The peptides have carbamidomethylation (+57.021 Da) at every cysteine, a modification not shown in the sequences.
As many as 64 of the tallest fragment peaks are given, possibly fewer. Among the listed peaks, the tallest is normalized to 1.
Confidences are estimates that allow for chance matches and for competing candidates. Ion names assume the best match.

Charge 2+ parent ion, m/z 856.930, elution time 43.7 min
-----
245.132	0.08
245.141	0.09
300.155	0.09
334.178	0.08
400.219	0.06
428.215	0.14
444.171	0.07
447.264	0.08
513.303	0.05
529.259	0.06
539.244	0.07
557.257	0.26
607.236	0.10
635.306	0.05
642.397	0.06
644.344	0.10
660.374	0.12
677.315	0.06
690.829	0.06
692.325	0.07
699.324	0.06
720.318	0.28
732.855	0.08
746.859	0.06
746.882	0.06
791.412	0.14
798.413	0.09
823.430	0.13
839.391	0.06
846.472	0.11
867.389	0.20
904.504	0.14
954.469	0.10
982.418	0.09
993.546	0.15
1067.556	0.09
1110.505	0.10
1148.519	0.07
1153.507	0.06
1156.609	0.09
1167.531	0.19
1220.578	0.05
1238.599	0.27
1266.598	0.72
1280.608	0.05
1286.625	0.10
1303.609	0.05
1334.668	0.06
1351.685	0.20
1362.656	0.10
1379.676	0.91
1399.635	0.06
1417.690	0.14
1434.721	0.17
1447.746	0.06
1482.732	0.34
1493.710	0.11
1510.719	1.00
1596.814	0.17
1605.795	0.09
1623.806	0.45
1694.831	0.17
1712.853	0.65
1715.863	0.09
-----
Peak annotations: 334.18 y3 +MIA | 447.26 y4 +L | 846.47 y8 | 993.55 y9 +F | 1156.61 y10 +Y | 300.16 b3 +IGE | 428.22 b4 +Q | 557.26 b5 +E | 720.32 b6 +Y | 867.39 b7 +F | 982.42 b8 +D | 1110.51 b9 +K | 1167.53 b10 +G | 1266.60 b11 +V | 1379.68 b12 +L | 1510.72 b13 +M | 1623.81 b14 +I | 539.24 b5-H2O | 1362.66 b12-NH3 | 1493.71 b13-NH3 | 746.86 b13-H2O^2 | 1605.80 b14-H2O | 400.22 a4 | 529.26 a5 | 692.33 a6 | 839.39 a7 | 1238.60 a11 | 1351.69 a12 | 1482.73 a13 | 1712.85 precursor | 245.13 internal-LM | 444.17 internal-GEQE
Candidate sequences:
1. IGEQEYFDKGVLMIA, high
Modified residues: none
Monoisotopic mass: 1711.8491 Da
Share of listed intensity explained: 72%
Bonds covered: 12 of 14
Source protein: Ketol-acid reductoisomerase (NADP(+)) (ilvC, P58256)
Observed mass: 1711.845 Da

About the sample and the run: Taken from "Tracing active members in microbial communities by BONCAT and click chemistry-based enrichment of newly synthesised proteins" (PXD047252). The study's record names Saccharomyces cerevisiae and Escherichia coli str. K-12 substr. W3110. Recorded for this sample: extract: newly synthesised protein eluate (amino acid-blocked streptavidin beads). The protein sample was treated with trypsin for digestion. MS/MS acquired on Bruker Daltonics timsTOF series.